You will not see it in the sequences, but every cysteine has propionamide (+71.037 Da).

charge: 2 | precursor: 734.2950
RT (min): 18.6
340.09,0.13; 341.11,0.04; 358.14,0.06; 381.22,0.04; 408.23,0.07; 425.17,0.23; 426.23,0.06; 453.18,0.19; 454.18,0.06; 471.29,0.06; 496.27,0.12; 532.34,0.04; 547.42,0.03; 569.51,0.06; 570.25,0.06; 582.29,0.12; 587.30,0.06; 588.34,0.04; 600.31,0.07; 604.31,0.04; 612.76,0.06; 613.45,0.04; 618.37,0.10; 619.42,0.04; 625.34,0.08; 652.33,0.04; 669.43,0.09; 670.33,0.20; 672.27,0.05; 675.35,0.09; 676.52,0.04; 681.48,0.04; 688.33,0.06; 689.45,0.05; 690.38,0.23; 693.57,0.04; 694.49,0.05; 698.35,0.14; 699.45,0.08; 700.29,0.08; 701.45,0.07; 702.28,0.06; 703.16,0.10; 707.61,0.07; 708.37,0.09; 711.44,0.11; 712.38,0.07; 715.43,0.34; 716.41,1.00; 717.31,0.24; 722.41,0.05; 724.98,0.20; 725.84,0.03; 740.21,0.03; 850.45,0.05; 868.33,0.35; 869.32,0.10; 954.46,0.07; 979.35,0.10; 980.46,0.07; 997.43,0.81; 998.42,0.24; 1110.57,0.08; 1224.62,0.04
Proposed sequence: ENNIEENEDM(+15.99)SK (confident)
Formula: C56H90N16O28S
Monoisotopic mass: 1466.5831 Da
Matched intensity: 37%
Bond coverage: 7 of 11
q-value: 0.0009
Source protein: Uncharacterized protein (CD630_02720, Q18D11)
Position in protein: 297-308
Protein's organism: Clostridioides difficile
Observed mass: 1466.575 Da
Assigned peaks:
mz,ion
997.43,y8
868.33,y7
998.42,y8 M+1
453.18,b4-H2O
340.09,b3-H2O
496.27,y4
582.29,b5-H2O
979.35,y8-H2O
869.32,y7 M+1
625.34,y5
1110.57,y9
954.46,b8-H2O
600.31,b5
358.14,b3
471.29,b4
612.76,y10++
722.41,y6-NH3
850.45,y7-H2O
381.22,y3
1224.62,y10

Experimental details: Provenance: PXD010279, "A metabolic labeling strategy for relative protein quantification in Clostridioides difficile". Material from Clostridioides difficile 630 was analysed. Cytosolic protein from sonicated cells, 14N sample mixed 1:1 with 15N heavy standard, SDS-PAGE with 10 gel slices, in-gel trypsin digestion, iRT peptides; nanoLC C18 80 min gradient, LTQ Orbitrap Velos Pro, top-20 DDA. The sample: strain: 630Δerm; material: cells; extract: cytosolic protein fraction; medium: brain heart infusion (BHI) complex medium; time: late exponential phase; internal standard: 15N-labelled cells grown on 15N-CDCM. Peptides were produced with trypsin as the protease. Instrument: LTQ Orbitrap Velos, CID. Fragments were measured at unit resolution, so match them within 0.5 m/z.